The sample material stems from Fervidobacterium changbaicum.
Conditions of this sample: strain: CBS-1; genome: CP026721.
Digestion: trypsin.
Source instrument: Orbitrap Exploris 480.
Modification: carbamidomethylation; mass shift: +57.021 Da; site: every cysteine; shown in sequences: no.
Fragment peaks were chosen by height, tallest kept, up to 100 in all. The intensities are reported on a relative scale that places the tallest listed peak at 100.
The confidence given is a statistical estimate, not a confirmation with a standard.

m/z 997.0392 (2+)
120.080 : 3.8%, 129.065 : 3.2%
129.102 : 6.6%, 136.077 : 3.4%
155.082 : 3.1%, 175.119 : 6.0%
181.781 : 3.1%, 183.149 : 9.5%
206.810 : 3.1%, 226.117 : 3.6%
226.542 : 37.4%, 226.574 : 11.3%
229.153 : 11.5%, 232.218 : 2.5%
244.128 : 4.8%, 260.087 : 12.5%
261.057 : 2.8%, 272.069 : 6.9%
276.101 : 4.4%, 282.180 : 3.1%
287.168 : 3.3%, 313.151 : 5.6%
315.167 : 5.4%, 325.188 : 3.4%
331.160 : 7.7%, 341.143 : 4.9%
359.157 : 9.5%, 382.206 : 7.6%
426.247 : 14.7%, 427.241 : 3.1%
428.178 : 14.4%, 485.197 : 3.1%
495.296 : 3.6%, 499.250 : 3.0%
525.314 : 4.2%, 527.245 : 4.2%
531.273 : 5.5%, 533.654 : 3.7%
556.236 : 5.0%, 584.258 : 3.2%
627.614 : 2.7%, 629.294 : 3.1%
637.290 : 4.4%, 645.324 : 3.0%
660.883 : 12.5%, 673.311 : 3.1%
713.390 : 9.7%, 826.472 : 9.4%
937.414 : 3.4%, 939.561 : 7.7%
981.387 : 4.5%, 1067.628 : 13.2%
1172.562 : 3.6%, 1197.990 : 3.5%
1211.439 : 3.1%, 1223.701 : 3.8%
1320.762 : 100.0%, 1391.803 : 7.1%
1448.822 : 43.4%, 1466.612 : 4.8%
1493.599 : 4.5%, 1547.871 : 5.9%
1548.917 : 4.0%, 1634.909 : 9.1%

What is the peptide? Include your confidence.
SDGVSVGAPGVQILSTVPGPR, probability 99%

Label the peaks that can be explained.
1320.762 y_13+, 1448.822 y_15+, 426.247 y_4+, 428.178 b_5-H2O+, 1067.628 y_10+, 260.087 b_3+, 660.883 y_13++, 713.390 y_7+, 359.157 b_4+, 826.472 y_8+, 1634.909 y_17+, 331.160 a_4+, 939.561 y_9+, 382.206 int PGVQ, 1391.803 y_14+, 175.119 y_1+, 1547.871 y_16+, 315.167 int SVGA, 341.143 b_4-H2O+, 244.128 int GVS, 525.314 y_5+, 527.245 b_6-H2O+, 1223.701 y_12+, 226.117 int GAP, 325.188 int VGAP, 129.065 int GA, 584.258 b_7-H2O+, 673.311 b_8+, 155.082 int PG

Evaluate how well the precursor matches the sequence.
The m/z calculates to 997.0393, so the error is -0.1 ppm.

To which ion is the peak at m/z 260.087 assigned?
The peak at m/z 260.087 is b_3+: the first 3 residues (SDG), charge 1+.

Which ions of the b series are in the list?
b3, b4 and b8.

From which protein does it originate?
Peptidase S8 (CBS1_04230, A0ABX5QSD6), residues 362 to 382.